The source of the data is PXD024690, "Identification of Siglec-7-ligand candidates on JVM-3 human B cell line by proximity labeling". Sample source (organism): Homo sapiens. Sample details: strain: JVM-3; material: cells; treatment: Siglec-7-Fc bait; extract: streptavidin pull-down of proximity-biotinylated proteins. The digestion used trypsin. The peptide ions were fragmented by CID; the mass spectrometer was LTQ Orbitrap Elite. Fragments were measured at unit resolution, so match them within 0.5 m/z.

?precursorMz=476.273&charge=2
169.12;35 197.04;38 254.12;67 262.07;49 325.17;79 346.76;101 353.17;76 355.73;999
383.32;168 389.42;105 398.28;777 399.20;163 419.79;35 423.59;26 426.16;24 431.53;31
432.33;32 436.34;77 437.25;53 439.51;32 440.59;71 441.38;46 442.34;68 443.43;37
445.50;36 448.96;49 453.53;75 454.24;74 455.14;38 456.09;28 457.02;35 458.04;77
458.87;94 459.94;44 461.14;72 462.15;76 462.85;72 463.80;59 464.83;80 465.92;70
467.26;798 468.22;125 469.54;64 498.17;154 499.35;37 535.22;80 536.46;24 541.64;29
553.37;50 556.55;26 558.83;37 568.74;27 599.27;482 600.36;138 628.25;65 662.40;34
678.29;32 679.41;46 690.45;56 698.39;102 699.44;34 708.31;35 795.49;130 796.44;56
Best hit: K(+27.99)PVTVHSR
Match probability: 45%
Also possible: (+27.99)-KPVTVHSR, 45%
The site of the modification is ambiguous.
Precursor neutral mass: 950.531 Da
Fragment ions (first sequence):
* 254.12 = b2
* 262.07 = y2
* 325.17 = a3
* 353.17 = b3
* 389.42 = b7++ or y7-H2O++
* 398.28 = y7++
* 399.20 = y3
* 454.24 = b4
* 467.26 = prec-H2O++
* 498.17 = y4
* 499.35 = y4 isotope
* 535.22 = b5-H2O
* 553.37 = b5
* 599.27 = y5
* 600.36 = y5 isotope
* 662.40 = a6
* 690.45 = b6
* 698.39 = y6
* 699.44 = y6 isotope
* 795.49 = y7
* 796.44 = y7 isotope